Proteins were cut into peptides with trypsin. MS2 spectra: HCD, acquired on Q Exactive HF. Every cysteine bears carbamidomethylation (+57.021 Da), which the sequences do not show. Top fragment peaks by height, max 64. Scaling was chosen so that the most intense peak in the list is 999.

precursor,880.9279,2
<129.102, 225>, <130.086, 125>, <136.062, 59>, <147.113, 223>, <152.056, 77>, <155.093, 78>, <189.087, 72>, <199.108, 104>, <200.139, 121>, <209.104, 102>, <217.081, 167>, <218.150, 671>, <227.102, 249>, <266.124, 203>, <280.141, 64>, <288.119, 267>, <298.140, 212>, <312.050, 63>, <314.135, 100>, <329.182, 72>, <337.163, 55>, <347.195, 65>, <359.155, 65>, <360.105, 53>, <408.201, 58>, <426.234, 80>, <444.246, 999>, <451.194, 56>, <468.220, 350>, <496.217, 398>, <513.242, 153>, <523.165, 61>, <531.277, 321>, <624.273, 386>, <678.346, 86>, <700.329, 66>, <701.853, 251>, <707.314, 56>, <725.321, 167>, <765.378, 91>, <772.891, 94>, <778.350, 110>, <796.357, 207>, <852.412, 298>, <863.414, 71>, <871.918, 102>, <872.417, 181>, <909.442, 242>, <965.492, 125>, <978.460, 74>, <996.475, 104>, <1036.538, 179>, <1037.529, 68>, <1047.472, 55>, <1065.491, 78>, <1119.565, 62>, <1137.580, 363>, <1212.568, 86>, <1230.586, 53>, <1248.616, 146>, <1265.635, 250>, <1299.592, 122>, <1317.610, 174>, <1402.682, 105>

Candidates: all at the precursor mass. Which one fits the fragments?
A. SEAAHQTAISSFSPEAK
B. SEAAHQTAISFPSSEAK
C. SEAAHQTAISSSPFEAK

A; SEAAHQTAISSFSPEAK.

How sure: high
Marked peaks:
y1-H2O 129.10
y1-NH3 130.09
y1 147.11
a2 189.09
int. PE-CO 199.11
y2-H2O 200.14
int. AH 209.10
b2 217.08
y2 218.15
int. PE 227.10
int. HQ 266.12
int. AAH 280.14
b3 288.12
int. PEA 298.14
int. SPE 314.14
y3-H2O 329.18
int. AHQ 337.16
y3 347.20
b4 359.16
int. AAHQ 408.20
y4-H2O 426.23
y4 444.25
a5 468.22
b5 496.22
y5 531.28
b6 624.27
y6 678.35
y13++ 701.85
b7-H2O 707.31
b7 725.32
y7 765.38
y15++ 772.89
b8-H2O 778.35
b8 796.36
y8 852.41
precursor-H2O++ 871.92
precursor-NH3++ 872.42
b9 909.44
y9 965.49
b10-H2O 978.46
b10 996.48
y10 1036.54
b11-H2O 1065.49
y11-H2O 1119.57
y11 1137.58
b12-H2O 1212.57
b12 1230.59
y12-NH3 1248.62
y12 1265.64
b13-H2O 1299.59
b13 1317.61
y13 1402.68